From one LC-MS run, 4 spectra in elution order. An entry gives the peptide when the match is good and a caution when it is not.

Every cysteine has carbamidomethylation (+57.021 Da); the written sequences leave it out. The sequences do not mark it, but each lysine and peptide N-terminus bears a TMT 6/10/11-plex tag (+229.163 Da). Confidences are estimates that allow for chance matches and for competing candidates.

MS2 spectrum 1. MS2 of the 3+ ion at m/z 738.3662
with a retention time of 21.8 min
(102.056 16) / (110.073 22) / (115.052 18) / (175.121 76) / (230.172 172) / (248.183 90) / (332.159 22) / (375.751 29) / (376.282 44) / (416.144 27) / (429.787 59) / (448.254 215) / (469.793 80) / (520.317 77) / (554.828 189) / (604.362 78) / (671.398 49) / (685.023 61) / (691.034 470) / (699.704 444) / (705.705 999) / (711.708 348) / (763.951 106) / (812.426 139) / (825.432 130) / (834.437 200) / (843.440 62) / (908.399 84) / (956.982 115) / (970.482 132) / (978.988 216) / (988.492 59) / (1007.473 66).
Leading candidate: YKSTTS[+79.9663]VSEEDVSSR (strong)
Mods: phosphorylation on S6 | Theoretical neutral mass: 2212.0666 Da | From protein: PRKC apoptosis WT1 regulator protein (PAWR, Q96IZ0)
Peak annotations: 102.056 imm E, 175.121 y1, 230.172 intact tag, 332.159 y3-NH3, 375.751 b2++, 448.254 y4, 469.793 b4++, 520.317 b5++, 554.828 b6-H3PO4++, 604.362 b7-H3PO4++, 705.705 p-H3PO4+++, 834.437 b11-H3PO4++, 908.399 y8, 1007.473 y9

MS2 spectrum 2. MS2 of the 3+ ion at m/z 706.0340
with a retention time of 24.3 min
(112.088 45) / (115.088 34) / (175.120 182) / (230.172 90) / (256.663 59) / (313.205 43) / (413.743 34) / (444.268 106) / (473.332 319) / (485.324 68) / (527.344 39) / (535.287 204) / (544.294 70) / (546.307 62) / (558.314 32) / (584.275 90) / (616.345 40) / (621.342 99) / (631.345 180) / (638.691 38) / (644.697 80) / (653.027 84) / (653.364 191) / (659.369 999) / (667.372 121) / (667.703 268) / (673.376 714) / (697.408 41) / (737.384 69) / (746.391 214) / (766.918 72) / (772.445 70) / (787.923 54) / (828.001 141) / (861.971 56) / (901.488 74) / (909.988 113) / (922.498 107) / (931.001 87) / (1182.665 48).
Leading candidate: VDNLTYRTS[+79.9663]PDTLRR (weak); or VDNLTYRTSPDT[+79.9663]LRR (weak)
The fragments leave the site open.
From protein: Serine/arginine-rich splicing factor 2 (SRSF2, Q01130)
Peak annotations under the best match: 112.088 imm R-NH3, 175.120 y1, 230.172 intact tag, 444.268 b2, 527.344 y4-H2O, 546.307 b7++, 558.314 b3, 631.345 b9-H3PO4++, 673.376 p-H3PO4+++, 737.384 b11-H3PO4++, 772.445 b5, 787.923 y13-H3PO4++, 922.498 b14-H3PO4++

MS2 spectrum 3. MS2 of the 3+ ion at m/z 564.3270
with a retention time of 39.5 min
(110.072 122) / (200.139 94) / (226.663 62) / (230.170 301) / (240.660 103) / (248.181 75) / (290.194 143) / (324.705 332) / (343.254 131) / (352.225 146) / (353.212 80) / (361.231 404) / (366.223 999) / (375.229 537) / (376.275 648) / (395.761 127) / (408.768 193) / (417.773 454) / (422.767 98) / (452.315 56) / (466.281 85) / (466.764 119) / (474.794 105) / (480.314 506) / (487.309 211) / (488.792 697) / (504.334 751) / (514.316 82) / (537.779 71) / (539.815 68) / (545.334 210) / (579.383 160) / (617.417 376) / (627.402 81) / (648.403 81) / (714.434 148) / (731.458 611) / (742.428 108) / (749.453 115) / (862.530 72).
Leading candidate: LHVS[+79.9663]TINLQK (very strong)
Mods: phosphorylation on S4 | Theoretical neutral mass: 1689.9585 Da | From protein: Serine/threonine-protein kinase mTOR (MTOR, P42345)
Peak annotations: 110.072 imm H, 230.170 intact tag, 240.660 b2++, 290.194 b3++, 324.705 b4-H3PO4++, 343.254 b1, 375.229 b5-H3PO4++, 376.275 y1, 452.315 a2, 480.314 b2, 487.309 y2-NH3, 488.792 b7-H3PO4++, 504.334 y2, 537.779 b7++, 545.334 b8-H3PO4++, 579.383 b3, 617.417 y3, 648.403 b4-H3PO4, 714.434 y4-NH3, 731.458 y4, 749.453 b5-H3PO4, 862.530 b6-H3PO4

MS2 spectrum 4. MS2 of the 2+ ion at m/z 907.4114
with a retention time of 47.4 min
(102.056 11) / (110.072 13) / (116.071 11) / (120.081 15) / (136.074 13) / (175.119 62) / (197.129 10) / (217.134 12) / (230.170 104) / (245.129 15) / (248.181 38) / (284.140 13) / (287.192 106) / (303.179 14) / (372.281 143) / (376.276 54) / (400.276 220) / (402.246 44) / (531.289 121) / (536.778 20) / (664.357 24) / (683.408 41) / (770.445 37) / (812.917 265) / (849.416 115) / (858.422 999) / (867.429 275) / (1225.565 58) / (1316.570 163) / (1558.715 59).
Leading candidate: GLPWSCS[+79.9663]ADEVQR (strong)
Mods: phosphorylation on S7 | Theoretical neutral mass: 1812.8069 Da | From protein: Heterogeneous nuclear ribonucleoprotein H (HNRNPH1, P31943)
Peak annotations: 102.056 imm E, 175.119 y1, 230.170 intact tag, 284.140 int. PW, 287.192 b1, 303.179 y2, 372.281 a2, 400.276 b2, 402.246 y3, 531.289 y4, 683.408 b4, 770.445 b5, 858.422 p-H3PO4++, 1316.570 y11-H3PO4

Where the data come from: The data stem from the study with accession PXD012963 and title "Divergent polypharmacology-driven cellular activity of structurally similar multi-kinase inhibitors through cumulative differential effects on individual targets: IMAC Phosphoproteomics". The sample was obtained from Homo sapiens. The study compares two structurally related multi-kinase inhibitors, foretinib and cabozantinib, in lung cancer cells to explain their different anticancer activity. This dataset holds IMAC phosphoproteomics of H1155 cells treated with either drug or DMSO in duplicate, with all six samples combined in one TMT 6-plex pool and split into fractions. The sample: strain: NCI-H1155; material: cells; health: lung cancer cell line; dose: 1 µM; time: 3 h; extract: IMAC phosphopeptide enrichment; tmt channels: DMSO vehicle, foretinib, cabozantinib (duplicates each). The proteins had been digested by trypsin. Mass spectrometer used: Q Exactive.